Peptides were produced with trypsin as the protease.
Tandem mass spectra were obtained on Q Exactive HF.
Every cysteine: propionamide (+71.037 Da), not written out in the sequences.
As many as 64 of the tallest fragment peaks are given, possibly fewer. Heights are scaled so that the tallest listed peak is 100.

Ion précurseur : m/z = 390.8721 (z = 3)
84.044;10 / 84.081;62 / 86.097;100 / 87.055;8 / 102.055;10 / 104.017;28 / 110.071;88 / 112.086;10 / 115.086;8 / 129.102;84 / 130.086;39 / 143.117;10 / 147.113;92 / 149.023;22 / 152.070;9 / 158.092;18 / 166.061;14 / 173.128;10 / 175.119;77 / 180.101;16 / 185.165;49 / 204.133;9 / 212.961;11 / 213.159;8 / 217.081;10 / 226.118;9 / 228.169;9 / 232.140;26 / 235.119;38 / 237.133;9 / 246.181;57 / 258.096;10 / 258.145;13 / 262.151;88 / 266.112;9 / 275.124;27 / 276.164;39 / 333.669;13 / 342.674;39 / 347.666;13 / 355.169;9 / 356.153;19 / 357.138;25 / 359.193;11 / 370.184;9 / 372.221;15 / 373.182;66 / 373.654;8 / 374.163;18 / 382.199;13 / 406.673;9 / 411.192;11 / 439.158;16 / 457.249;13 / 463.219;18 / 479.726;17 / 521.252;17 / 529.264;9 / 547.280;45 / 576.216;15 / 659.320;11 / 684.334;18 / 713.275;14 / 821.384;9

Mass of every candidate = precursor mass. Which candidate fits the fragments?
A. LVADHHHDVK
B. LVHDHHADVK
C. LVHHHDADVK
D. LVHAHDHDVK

Choice C, LVHHHDADVK. Counting the matched b and y ions gives 6 for A, 9 for B, 12 for C and 8 for D.

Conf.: confident
Assignments:
* 86.097 = imm(L/I)
* 147.113 = y1
* 110.071 = imm(H)
* 129.102 = y1-H2O
* 84.081 = imm(K-NH3)
* 246.181 = y2
* 185.165 = a2
* 547.280 = y5
* 342.674 = y6++
* 130.086 = y1-NH3
* 463.219 = b8++
* 684.334 = y6
* 479.726 = y8++
* 439.158 = internal-HDAD
* 333.669 = y6-H2O++
* 411.192 = y7++
* 821.384 = y7
* 370.184 = b6++
* 228.169 = y2-H2O
* 529.264 = y9++
* 213.159 = b2